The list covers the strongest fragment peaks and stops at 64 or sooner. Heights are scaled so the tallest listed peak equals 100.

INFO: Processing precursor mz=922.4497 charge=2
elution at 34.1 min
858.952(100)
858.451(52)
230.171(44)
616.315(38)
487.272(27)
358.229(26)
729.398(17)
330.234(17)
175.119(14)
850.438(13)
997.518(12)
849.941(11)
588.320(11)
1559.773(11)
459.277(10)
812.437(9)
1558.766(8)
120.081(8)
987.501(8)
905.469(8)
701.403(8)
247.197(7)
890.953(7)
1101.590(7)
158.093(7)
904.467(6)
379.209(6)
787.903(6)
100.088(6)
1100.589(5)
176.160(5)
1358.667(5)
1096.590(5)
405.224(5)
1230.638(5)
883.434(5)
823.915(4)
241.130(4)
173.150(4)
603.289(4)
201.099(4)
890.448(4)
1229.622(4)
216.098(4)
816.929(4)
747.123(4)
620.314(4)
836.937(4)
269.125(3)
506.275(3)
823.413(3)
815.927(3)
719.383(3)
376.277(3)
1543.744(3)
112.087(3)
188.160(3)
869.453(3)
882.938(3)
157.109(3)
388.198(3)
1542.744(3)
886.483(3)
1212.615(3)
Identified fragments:
175.12  y(1)
358.23  b(1)
487.27  b(2)
616.32  b(3)
729.40  b(4)
157.11  y(1)-H2O
158.09  y(1)-NH3
405.22  y(3)-CH4SO
506.28  y(4)-CH4SO
620.31  y(5)-CH4SO
719.38  y(6)-CH4SO
904.47  y(8)-CH4SO
812.44  b(5)-CH4SO
869.45  b(6)-CH4SO
997.52  b(7)-CH4SO
1096.59  b(8)-CH4SO
330.23  a(1)
459.28  a(2)
588.32  a(3)
701.40  a(4)
890.45  parent-CH4SO 2+
112.09  Imm-R-NH3
120.08  Imm-F
230.17  intact tag
890.95  parent-CH4SO 2+ isotope
Best match: (tmt)-QEELM(ox)GQVNTFM(ox)R [strong, 90%]
Chemical formula: C74[13C]4H127N20[15N]O26S2
Theoretical neutral mass: 1842.8807 Da
Precursor mass error: +2.2 ppm
Matched intensity: 46%
Cleavages seen: 5 of 12
Species: Mus musculus
Measured neutral mass: 1842.885 Da
Order not shown by the fragments: M5-M12

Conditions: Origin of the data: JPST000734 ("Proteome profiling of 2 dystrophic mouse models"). Taxonomy: Mus musculus. Sample details: strain: C57BL/6 background; material: tibialis anterior muscle; health: mixed: healthy and Duchenne muscular dystrophy models; time: 80 weeks of age; multiplexed genotypes: wild type, mdx, mdx52 (3 mice each); fraction: IEF fraction 46. The peptides result from digestion with trypsin. Fragmentation by HCD; spectra measured on Q Exactive.